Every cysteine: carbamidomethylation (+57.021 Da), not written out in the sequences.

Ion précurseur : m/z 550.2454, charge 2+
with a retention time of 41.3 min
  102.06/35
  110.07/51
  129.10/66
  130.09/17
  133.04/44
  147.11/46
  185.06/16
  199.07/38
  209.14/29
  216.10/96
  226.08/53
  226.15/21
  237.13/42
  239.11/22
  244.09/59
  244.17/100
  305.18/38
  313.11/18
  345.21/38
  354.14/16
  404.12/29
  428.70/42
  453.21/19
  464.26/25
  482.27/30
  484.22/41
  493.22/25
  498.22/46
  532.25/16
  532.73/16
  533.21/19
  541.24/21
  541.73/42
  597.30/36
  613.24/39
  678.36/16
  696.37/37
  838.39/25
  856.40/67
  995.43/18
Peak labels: 147.11 -> y1 +K, 244.17 -> y2 +P, 345.21 -> y3 +T, 482.27 -> y4 +H, 597.30 -> y5 +D, 696.37 -> y6 +V, 856.40 -> y7 +C, 428.70 -> y7++, 493.22 -> y8++ +E, 244.09 -> b2 +NE, 404.12 -> b3 +C, 129.10 -> y1-H2O, 130.09 -> y1-NH3, 226.15 -> y2-H2O, 464.26 -> y4-H2O, 678.36 -> y6-H2O, 838.39 -> y7-H2O, 484.22 -> y8-H2O++, 226.08 -> b2-H2O, 216.10 -> a2, 541.24 -> parent-H2O++, 541.73 -> parent-NH3++, 239.11 -> int. HT, 354.14 -> int. DHT, 453.21 -> int. VDHT, 102.06 -> Imm-E, 110.07 -> Imm-H, 133.04 -> Imm-C(cam)
Top candidate: NECVDHTPK
Chance of being right: 99%
Mods: only the fixed ones; Matched intensity: 77%; Backbone bonds with an ion: 8 of 8; From protein: Glutathione S-transferase omega-1 (GSTO1, P78417); Taxon: Homo sapiens; Neutral mass: 1098.476 Da; Residues the ladder does not order: none

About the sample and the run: The sample analysed here came from Homo sapiens. The study explains cell-type-specific proliferative responses to erythropoietin through the abundance of AKT and ERK pathway proteins, combining quantitative measurements with mathematical modelling. This dataset is a label-free, proteome-wide quantification of unstimulated primary human erythroid progenitor (CFU-E) cells from three healthy donors. Copy numbers were estimated with the proteomic ruler method to parameterise the model. Recorded for this sample: strain: primary erythroid progenitor (CFU-E) cells; material: whole cell lysate; clinical group: healthy donor; treatment: unstimulated, growth factor deprived; method: label-free LC-MS/MS, Q Exactive. Frag. method: HCD.